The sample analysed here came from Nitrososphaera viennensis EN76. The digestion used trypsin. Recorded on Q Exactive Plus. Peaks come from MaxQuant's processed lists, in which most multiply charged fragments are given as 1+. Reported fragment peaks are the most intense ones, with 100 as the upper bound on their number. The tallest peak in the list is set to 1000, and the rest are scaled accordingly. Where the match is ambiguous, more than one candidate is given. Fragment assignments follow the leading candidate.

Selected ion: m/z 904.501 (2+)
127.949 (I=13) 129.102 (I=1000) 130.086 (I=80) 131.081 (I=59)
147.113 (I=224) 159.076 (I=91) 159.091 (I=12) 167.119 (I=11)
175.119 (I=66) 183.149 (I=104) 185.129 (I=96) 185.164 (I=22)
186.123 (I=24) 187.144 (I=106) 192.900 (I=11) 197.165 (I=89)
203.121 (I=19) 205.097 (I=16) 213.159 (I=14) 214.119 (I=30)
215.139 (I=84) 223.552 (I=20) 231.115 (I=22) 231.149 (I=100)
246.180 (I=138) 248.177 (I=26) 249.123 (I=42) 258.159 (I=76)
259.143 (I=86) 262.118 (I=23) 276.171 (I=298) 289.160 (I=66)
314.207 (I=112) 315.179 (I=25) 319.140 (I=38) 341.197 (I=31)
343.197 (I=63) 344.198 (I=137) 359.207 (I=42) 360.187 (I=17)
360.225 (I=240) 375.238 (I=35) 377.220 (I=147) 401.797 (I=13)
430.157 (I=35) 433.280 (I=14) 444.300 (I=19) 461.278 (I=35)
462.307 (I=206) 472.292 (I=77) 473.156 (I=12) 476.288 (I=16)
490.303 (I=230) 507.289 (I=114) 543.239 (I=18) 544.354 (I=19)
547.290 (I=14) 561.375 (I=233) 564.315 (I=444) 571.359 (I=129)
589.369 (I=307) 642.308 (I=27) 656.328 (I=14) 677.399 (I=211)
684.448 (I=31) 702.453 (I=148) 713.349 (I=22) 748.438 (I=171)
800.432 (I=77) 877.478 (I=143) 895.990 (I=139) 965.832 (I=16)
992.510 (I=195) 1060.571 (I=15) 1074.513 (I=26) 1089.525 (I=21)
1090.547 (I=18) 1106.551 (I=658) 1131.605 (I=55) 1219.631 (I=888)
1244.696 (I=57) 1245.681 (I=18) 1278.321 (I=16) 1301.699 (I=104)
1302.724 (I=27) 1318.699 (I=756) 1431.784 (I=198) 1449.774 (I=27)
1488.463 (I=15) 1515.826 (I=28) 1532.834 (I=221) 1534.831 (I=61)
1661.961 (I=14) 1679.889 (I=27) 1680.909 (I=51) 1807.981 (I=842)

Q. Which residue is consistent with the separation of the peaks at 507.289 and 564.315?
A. Observed 57.026, residue mass 57.021, matched to glycine (G).

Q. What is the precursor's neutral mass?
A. Evaluating 2 × (m/z − 1.00728) gives 1806.987 Da.

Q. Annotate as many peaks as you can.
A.
y1	147.113
y2	246.180
y3	360.225
y4	507.289
y5	564.315
y6	677.399
y7	748.438
y8	877.478
y9	992.510
y10	1106.551
y11	1219.631
y12	1318.699
y13	1431.784
y14	1532.834
y15	1679.889
b2	276.171
b3	377.220
b4	490.303
b5	589.369
b6	702.453
b9	1060.571
b10	1131.605
b11	1244.696
b12	1301.699
y1-H2O	129.102
y1-NH3	130.086
y3-NH3	343.197
y5-NH3	547.290
y10-NH3	1089.525
y14-NH3	1515.826
b2-H2O	258.159
b2-NH3	259.143
b3-H2O	359.207
b3-NH3	360.187
b4-H2O	472.292
b5-H2O	571.359
b6-H2O	684.448
a2	248.177
a4	462.307
a5	561.375
precursor-NH3^2	895.990
internal-AL	185.129
internal-IV-CO	185.164
internal-NV-CO	186.123
internal-TI-CO	187.144
internal-GF	205.097
internal-IV	213.159
internal-NV	214.119
internal-TI	215.139
internal-FT-H2O	231.115
internal-FT	249.123
internal-FN	262.118
internal-TIV	314.207
internal-GFN	319.140
internal-NDEA	430.157
internal-FTIV	461.278

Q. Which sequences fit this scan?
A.
1) KFTIVINDEALGFNVK | very high

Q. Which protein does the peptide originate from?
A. Putative transcriptional regulator, AsnC family (NVIE_024360, A0A060HT92), residues 52 to 67.

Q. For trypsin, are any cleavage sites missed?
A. 1 altogether: after K1.